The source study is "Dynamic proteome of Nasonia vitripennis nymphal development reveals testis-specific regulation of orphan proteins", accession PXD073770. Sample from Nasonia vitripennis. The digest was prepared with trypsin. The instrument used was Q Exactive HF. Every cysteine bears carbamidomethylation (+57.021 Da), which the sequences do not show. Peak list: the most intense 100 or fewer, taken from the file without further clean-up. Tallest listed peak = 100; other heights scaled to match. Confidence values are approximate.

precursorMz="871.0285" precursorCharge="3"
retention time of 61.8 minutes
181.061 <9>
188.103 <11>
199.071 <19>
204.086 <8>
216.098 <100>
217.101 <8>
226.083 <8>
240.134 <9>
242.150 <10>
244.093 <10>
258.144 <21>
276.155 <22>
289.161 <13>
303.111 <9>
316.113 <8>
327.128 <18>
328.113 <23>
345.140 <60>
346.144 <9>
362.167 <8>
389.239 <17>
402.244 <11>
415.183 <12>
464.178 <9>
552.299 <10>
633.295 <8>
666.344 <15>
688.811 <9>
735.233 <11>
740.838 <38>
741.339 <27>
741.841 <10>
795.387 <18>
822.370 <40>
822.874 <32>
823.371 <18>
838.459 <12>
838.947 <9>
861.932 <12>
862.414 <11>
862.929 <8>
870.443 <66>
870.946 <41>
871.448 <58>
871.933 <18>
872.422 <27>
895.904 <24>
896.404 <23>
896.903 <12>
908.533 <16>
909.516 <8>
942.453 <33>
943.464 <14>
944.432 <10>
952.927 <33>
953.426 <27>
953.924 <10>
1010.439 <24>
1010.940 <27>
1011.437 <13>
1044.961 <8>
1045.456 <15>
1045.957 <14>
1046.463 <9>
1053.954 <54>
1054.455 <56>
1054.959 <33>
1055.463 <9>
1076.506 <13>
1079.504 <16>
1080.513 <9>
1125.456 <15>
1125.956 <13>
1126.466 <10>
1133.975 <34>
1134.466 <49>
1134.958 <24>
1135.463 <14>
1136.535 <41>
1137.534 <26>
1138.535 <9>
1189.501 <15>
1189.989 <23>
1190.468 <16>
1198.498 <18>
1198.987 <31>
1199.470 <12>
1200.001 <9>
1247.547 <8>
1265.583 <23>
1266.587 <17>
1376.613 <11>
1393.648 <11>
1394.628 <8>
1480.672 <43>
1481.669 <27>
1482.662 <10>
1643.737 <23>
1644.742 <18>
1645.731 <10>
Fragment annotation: 216.10 [b(2)]; 345.14 [b(3)]; 1054.46 [y(17)++ 13C]; 1053.95 [y(17)++]; 1480.67 [y(12)]; 1136.54 [y(9)]; 822.37 [y(13)++]; 740.84 [y(12)++]; 1133.98 [y(18)++]; 1054.96 [y(17)++ 13C2]; 942.45 [y(7)]; 952.93 [y(15)++]; 822.87 [y(13)++ 13C]; 1481.67 [y(12) 13C]; 953.43 [y(15)++ 13C]; 1010.94 [y(16)++ 13C]; 741.34 [y(12)++ 13C]; 1137.53 [y(9) 13C]; 1010.44 [y(16)++]; 895.90 [y(14)++]; 1265.58 [y(10)]; 328.11 [b(3)-NH3]; 1643.74 [y(13)]; 896.40 [y(14)++ 13C]; 276.16 [y(2)]; 258.14 [y(2)-H2O]; 199.07 [b(2)-NH3]; 327.13 [b(3)-H2O]; 795.39 [y(6)]; 823.37 [y(13)++ 13C2]; 1198.50 [y(19)++]; 1644.74 [y(13) 13C]; 1266.59 [y(10) 13C]; 389.24 [y(3)]; 1079.50 [y(8)]; 666.34 [y(5)]; 1125.46 [y(18)-NH3++]; 1045.46 [y(17)-H2O++ 13C]; 1045.96 [y(17)-H2O++ 13C2]; 943.46 [y(7) 13C]; 1125.96 [y(18)-NH3++ 13C]; 1011.44 [y(16)++ 13C2]; 896.90 [y(14)++ 13C2]; 1393.65 [y(11)]; 188.10 [a(2)]; 1376.61 [y(11)-NH3]; 741.84 [y(12)++ 13C2]; 1482.66 [y(12) 13C2]; 244.09 [NE internal]; 953.92 [y(15)++ 13C2]; 552.30 [y(4)]; 1126.47 [y(18)-NH3++ 13C2]; 1080.51 [y(8) 13C]; 1055.46 [y(17)++ 13C3]; 464.18 [SDNF internal]; 1046.46 [y(17)-H2O++ 13C3]; 346.14 [b(3) 13C]; 1138.54 [y(9) 13C2]; 688.81 [y(11)-NH3++]; 217.10 [b(2) 13C]; 226.08 [NE-H2O internal]; 1044.96 [y(17)-H2O++]; 633.30 [y(10)++]
Rank 1: TNECSDNFYSQEGHFENYLEK
Assignment confidence: 99%
Modifications: only the fixed ones
Monoisotopic mass: 2610.0605 Da
Precursor mass error: +1.2 ppm
Matched intensity: 68%
Bond coverage: 18 of 20
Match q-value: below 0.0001
Order taken from the database: T1-N2, E20-K21